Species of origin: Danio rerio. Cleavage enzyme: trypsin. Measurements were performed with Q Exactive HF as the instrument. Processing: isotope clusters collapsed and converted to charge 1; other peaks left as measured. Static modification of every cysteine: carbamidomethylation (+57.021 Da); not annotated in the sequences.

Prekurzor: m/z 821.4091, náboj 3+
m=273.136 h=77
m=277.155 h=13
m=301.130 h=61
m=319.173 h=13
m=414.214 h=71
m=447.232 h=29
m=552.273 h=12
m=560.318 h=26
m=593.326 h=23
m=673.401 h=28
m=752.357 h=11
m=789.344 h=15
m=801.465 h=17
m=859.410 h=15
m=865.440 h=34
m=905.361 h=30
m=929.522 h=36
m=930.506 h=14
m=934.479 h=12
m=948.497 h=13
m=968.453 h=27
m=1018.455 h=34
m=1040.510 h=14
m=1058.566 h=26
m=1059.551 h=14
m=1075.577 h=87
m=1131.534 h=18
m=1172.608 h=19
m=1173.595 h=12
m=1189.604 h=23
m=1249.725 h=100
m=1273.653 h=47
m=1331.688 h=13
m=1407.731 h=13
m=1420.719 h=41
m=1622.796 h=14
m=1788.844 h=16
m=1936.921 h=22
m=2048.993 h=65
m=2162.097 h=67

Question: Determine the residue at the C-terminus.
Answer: That is arginine (R).

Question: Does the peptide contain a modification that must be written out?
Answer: Negative.

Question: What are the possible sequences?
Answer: NWLLFACHFTNEGAQLIQGSR (high, 99%)

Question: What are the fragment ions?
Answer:
a2	273.136
b2	301.130
y3	319.173
b3	414.214
y4	447.232
y5	560.318
y6	673.401
y7	801.465
y15^2	859.410
y9	929.522
y17^2	968.453
y10	1058.566
y11	1172.608
y12	1273.653
y13	1420.719
y16	1788.844
y18	2048.993
y19	2162.097

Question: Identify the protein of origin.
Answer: Mitochondrial pyruvate carrier (mpc1, A0AB32T6M0), residues 77 to 97.

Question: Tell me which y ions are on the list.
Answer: y3, y4, y5, y6, y7, y9, y10, y11, y12, y13, y15, y16, y17, y18 and y19.